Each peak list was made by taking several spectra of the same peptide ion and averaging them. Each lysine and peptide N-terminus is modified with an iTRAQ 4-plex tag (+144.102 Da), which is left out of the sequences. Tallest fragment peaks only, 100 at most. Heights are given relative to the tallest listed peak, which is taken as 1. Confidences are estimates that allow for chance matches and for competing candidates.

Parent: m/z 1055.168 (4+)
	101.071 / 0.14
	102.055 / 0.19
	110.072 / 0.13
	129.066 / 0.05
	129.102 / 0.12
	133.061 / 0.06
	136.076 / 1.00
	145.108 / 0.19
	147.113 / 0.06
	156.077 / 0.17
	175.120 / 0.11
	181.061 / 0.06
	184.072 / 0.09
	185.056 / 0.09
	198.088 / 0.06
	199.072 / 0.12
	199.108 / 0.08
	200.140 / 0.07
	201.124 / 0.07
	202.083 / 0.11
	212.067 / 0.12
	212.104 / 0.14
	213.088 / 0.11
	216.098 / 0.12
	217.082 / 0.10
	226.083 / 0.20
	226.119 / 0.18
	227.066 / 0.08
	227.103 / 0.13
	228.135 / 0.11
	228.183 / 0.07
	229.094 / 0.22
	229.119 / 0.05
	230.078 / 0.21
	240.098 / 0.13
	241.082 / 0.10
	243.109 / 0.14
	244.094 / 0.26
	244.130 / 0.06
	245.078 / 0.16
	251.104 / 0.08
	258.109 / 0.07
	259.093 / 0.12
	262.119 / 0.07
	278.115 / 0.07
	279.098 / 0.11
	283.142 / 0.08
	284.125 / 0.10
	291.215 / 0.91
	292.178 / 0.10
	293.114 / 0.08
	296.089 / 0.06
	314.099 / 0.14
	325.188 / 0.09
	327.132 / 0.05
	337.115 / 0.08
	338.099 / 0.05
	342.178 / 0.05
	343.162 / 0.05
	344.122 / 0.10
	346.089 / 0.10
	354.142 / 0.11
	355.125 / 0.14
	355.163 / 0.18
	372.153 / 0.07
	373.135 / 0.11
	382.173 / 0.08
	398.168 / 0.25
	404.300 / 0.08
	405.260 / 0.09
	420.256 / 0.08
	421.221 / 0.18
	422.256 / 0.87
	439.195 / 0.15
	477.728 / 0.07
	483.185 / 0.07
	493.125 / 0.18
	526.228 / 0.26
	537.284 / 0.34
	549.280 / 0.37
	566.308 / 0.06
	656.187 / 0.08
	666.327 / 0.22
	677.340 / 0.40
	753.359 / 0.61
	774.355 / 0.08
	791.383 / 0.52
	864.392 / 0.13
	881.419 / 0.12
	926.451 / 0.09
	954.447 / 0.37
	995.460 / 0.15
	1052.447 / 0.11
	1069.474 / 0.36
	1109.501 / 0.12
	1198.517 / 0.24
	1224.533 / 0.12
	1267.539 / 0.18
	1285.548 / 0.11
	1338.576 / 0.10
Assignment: FEQQNYDESYM(+15.99)DDDYEQNEEFNDNNQSEDMK
Estimated confidence: confident
Modifications: oxidation on M11 | Theoretical neutral mass: 4216.6426 Da | Share of listed intensity explained: 73% | Bond coverage: 19 of 30
Assigned peaks: y1 (291.215) | y2 (422.256) | y3 (537.284) | y4 (666.327) | y5 (753.359) | y6 (881.419) | y7 (995.460) | y8 (1109.501) | y9 (1224.533) | y10 (1338.576) | b1 (292.178) | b2 (421.221) | b3 (549.280) | b4 (677.340) | b5 (791.383) | b6 (954.447) | b7 (1069.474) | b8 (1198.517) | b9 (1285.548) | y6-17 (864.392) | b5-17 (774.355) | b7-17 (1052.447) | b9-18 (1267.539) | a6 (926.451) | internal-QS-18 (198.088) | internal-ES-18 (199.072) | internal-ND-28 (202.083) | internal-QS (216.098) | internal-ES (217.082) | internal-NE-18 (226.083) | internal-DE-18 (227.066) | internal-NN (229.094) | internal-ND (230.078) | internal-EQ-18 (240.098) | internal-EE-18 (241.082) | internal-QN (243.109) | internal-NE (244.094) | internal-DE (245.078) | internal-SY (251.104) | internal-EQ (258.109) | internal-EE (259.093) | internal-FN (262.119) | internal-NY (278.115) | internal-YD (279.098) | internal-YE (293.114) | internal-NDN (344.122) | internal-DDD (346.089) | internal-EQN-18 (354.142) | internal-NEE-18 (355.125) | internal-EQN (372.153) | internal-NEE (373.135) | internal-M(+15.99)DDD (493.125) | immonium Q (101.071) | immonium E (102.055) | immonium Y (136.076) | whole tag (145.108)

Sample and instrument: Species: Plasmodium falciparum. Fragmentation was done with HCD.